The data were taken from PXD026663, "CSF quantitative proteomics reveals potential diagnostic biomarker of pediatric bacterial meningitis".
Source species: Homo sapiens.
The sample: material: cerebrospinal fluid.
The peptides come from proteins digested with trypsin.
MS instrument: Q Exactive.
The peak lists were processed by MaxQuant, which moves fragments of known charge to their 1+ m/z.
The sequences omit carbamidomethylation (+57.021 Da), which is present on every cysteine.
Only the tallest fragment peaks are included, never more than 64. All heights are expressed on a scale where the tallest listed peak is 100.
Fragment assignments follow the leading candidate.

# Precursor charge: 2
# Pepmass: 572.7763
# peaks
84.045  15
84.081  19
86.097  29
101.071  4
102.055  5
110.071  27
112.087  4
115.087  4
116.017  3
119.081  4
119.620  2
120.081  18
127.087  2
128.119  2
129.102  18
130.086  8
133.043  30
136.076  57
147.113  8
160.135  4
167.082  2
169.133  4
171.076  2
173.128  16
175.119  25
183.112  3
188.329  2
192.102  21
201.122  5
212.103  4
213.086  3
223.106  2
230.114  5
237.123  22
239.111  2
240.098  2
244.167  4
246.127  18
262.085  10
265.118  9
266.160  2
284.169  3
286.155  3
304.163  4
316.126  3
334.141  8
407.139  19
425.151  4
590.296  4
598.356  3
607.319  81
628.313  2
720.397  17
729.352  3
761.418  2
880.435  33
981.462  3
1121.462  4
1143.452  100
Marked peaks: y1 +R at 175.119, y5 at 607.319, y5(2+) at 304.163, y6 +L at 720.397, y7 +C at 880.435, b2 +YT at 265.118, b3 +C at 425.151, y5-17 at 590.296, b3-18 at 407.139, a2 at 237.123, internal P[+15.9949]G at 171.076, internal TC at 262.085, internal P[+15.9949]GY at 334.141, imm(L/I) at 86.097, imm(R-17) at 112.087, imm(C(cam)) at 133.043, imm(Y) at 136.076
Rank 1: YTCLP[+15.9949]GYVR (weak, 55%)
Measured neutral mass: 1143.538 Da